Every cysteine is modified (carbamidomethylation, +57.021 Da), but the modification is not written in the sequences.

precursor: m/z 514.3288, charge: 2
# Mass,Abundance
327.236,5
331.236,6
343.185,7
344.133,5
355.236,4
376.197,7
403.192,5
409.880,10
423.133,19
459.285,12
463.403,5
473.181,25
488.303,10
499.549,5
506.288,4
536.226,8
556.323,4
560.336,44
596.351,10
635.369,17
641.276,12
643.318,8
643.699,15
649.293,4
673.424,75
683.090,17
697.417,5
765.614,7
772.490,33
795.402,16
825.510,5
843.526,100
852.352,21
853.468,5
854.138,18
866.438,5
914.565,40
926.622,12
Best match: LAAVLTQLAK (prob. 99%)
Modifications: none
Theoretical neutral mass: 1026.6437 Da
Precursor error: -0.7 ppm
Measured neutral mass: 1026.643 Da
Residues whose order the peaks leave open: L8-K10
Marked peaks: a4 at 327.236, y3 at 331.236, b4 at 355.236, y4 at 459.285, y5 at 560.336, y6 at 673.424, b7 at 697.417, y7 at 772.490, y8-H2O at 825.510, y8 at 843.526, y9 at 914.565

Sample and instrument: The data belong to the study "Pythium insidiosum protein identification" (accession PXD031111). Sampled organism(s): Pythium sp. PV So7. Cell-free culture filtrate from Sabouraud dextrose broth cultures (7 days), concentrated, separated by SDS-PAGE, gel lanes cut and in-gel trypsin digested; nano-LC C18 (45 min gradient), micrOTOF-Q II data-dependent MS/MS; Mascot search against the Pi-S genome. Conditions of this sample: strain: Pi-S; material: cell-free culture filtrate; medium: Sabouraud dextrose broth; time: 7 days; treatment: 37 °C (body temperature). Enzyme: trypsin. The data come from Bruker Daltonics micrOTOF series.